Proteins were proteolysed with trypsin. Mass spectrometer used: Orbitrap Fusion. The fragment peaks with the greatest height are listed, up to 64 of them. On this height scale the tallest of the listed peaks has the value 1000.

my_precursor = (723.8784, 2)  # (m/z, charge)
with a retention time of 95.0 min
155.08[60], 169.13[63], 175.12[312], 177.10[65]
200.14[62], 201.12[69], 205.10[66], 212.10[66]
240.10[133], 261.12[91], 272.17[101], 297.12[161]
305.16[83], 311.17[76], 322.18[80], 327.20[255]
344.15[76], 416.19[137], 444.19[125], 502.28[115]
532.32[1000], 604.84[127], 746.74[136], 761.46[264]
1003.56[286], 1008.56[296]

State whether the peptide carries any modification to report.
Yes, modified as follows: cyclisation to pyroglutamate on the N-terminus.

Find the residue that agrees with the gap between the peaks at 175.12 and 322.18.
Gap 147.06: phenylalanine (F), residue mass 147.07.

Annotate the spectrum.
175.12: y1 | 322.18: y2 | 532.32: y4 | 761.46: y6 | 1003.56: y9 | 502.28: y9^2 | 240.10: b2 | 297.12: b3 | 444.19: b4 | 305.16: y2-NH3 | 212.10: a2 | 416.19: a4 | 177.10: int. GF-CO | 205.10: int. GF | 327.20: int. TKP | 344.15: int. GGQT

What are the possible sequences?
[-17.0265]-QQGFGGQTKPIFR (99%)

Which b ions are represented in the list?
b2, b3 and b4.

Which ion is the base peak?
m/z 532.32 is identified as y4, representing the last 4 residues (PIFR), charge 1+.

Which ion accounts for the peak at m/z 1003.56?
The peak at m/z 1003.56 is assigned to y9, which represents the last 9 residues (GGQTKPIFR), charge 1+.

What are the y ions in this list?
y1, y2, y4, y6 and y9.